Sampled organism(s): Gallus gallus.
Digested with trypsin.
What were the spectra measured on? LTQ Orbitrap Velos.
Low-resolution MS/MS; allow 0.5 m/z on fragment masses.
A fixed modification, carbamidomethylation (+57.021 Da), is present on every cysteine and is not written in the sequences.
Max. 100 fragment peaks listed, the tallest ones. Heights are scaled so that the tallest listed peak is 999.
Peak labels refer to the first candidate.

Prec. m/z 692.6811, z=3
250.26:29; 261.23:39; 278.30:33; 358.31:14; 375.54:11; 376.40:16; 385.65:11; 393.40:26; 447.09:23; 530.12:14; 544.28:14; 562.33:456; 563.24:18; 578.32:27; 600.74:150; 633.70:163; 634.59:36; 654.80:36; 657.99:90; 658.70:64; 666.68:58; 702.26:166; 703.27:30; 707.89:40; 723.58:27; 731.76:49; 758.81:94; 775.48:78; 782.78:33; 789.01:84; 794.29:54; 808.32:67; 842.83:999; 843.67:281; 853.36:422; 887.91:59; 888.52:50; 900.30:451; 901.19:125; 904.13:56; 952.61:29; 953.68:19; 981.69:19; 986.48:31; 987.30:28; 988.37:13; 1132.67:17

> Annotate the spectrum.
y11++ 702.26; y12++ 758.81; y14++ 842.83; y14+++ 562.33; y15++ 900.30; y15+++ 600.74; y16+++ 654.80; b2+ 278.30; y6-H2O+ 775.48; b2-NH3+ 261.23; a2+ 250.26

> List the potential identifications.
NYDPALHPFEVAREYVR (99%)